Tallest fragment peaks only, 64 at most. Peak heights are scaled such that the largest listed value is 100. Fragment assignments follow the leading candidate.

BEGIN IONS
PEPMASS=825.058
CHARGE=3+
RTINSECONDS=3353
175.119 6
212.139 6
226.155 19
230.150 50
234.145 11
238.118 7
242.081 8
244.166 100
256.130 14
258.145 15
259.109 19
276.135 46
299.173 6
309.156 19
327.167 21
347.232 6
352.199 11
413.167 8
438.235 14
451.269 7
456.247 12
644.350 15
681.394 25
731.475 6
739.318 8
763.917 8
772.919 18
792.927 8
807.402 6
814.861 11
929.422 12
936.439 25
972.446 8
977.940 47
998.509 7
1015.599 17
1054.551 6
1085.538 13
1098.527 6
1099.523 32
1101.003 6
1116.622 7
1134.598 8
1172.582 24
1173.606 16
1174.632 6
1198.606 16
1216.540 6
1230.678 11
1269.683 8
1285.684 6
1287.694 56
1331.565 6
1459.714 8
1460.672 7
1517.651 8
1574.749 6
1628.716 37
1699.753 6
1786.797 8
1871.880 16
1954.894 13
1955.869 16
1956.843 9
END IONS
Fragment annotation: 244.166 -> y(2) | 456.247 -> y(4) | 681.394 -> y(6) | 998.509 -> y(9) | 1085.538 -> y(10) | 1172.582 -> y(11) | 1459.714 -> y(13) | 1574.749 -> y(14) | 1871.880 -> y(17) | 936.439 -> y(17)^2 | 1099.523 -> y(21)^2 | 276.135 -> b(2) | 226.155 -> y(2)-18 | 438.235 -> y(4)-18 | 259.109 -> b(2)-17 | 238.118 -> PAS-18 internal | 256.130 -> PAS internal | 327.167 -> PASA internal | 413.167 -> PAED internal
Potential peptides:
* FQPASAPAEDC[+71.0371]ISSSTEPKPDPK - 0.75
* other - 0.25
Neutral mass: 2472.152 Da

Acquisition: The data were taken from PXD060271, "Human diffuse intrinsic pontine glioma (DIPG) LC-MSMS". The analysed material came from Homo sapiens. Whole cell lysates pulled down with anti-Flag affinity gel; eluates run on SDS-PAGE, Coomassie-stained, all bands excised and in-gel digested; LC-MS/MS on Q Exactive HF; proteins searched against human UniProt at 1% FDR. Sample details: material: cells; extract: anti-Flag immunoprecipitation. Cleaved with trypsin. Note that the data were acquired on Q Exactive HF with HCD fragmentation.